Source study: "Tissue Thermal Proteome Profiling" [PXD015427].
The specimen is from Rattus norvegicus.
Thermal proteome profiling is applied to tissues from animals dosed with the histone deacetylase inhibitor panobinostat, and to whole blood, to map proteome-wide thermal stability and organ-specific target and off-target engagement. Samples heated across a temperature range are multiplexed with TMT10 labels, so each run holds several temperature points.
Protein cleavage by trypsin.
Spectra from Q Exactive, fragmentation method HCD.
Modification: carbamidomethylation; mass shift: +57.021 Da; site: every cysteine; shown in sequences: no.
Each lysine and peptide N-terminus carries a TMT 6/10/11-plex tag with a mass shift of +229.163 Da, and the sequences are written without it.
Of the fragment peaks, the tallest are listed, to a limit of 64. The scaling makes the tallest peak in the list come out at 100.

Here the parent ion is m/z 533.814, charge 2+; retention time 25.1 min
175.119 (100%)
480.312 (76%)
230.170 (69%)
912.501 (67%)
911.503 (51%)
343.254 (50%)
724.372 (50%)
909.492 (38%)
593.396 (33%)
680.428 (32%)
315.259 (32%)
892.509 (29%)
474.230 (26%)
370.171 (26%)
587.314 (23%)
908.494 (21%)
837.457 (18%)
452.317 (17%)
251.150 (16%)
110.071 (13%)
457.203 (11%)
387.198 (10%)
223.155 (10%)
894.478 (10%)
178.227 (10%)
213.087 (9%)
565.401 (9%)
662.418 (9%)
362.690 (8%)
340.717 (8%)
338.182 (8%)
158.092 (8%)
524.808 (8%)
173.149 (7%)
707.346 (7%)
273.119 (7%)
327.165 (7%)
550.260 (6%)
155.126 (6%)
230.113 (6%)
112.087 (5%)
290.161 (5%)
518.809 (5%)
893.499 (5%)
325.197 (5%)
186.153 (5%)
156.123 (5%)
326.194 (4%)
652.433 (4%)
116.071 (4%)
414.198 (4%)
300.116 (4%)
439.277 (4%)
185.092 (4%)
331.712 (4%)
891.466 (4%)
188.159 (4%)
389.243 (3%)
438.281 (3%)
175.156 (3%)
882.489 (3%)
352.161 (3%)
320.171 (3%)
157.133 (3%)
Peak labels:
175.119 → y1
387.198 → y3
474.230 → y4
587.314 → y5
724.372 → y6
362.690 → y6++
343.254 → b1
480.312 → b2
593.396 → b3
680.428 → b4
340.717 → b4++
389.243 → b5++
892.509 → b6
158.092 → y1-NH3
273.119 → y2-NH3
370.171 → y3-NH3
457.203 → y4-NH3
707.346 → y6-NH3
662.418 → b4-H2O
331.712 → b4-H2O++
315.259 → a1
452.317 → a2
565.401 → a3
652.433 → a4
524.808 → parent-H2O++
185.092 → int(SP)
213.087 → int(PD)
223.155 → int(HI-CO)
251.150 → int(HI)
300.116 → int(SPD)
320.171 → int(HIS-H2O)
338.182 → int(HIS)
110.071 → immonium H
112.087 → immonium R-NH3
230.170 → intact tag
What it could be:
- LHISPDR [near certain, 99%]
PTMs: only the fixed ones
Chemical formula: C44[13C]4H80N13[15N]O13
Intensity explained: 70%
Backbone bonds with an ion: 6 of 6
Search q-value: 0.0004